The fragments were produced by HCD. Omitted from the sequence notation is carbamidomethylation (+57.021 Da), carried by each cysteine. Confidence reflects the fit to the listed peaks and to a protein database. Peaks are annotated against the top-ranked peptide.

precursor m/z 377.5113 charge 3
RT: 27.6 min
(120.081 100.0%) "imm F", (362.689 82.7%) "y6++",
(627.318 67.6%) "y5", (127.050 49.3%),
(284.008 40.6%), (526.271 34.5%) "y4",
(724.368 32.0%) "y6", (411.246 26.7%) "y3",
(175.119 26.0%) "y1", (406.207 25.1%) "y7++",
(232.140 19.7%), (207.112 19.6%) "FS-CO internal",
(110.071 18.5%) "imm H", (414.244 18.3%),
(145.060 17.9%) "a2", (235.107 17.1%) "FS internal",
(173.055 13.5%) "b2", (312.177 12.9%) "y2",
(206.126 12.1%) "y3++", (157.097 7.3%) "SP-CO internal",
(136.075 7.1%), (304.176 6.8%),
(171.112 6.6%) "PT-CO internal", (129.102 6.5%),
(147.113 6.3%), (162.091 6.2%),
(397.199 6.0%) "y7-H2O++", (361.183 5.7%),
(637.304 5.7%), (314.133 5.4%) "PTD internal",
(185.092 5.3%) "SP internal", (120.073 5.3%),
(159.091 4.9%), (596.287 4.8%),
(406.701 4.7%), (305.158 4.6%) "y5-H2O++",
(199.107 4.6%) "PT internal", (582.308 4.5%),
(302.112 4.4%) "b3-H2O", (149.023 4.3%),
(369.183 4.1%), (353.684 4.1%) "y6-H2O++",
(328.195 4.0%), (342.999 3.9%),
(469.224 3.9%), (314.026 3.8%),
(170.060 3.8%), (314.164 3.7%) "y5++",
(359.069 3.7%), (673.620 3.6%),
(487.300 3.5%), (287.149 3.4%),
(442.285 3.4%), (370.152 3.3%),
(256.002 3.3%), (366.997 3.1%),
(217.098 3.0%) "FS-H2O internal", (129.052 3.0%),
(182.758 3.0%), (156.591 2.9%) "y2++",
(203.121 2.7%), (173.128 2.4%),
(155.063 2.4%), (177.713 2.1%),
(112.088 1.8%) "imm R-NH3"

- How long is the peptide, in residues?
  A total of 10 residues.

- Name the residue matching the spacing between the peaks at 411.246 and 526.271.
  The gap amounts to 115.025; the matching residue is aspartate (D) at residue mass 115.027.

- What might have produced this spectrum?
  GDFSPTDVHR (99%)

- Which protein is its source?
  Nuclear factor NF-kappa-B p105 subunit (NFKB1, P19838), residues 298 to 307.

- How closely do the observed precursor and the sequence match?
  Calculation gives m/z 377.5124, hence an error of -2.8 ppm.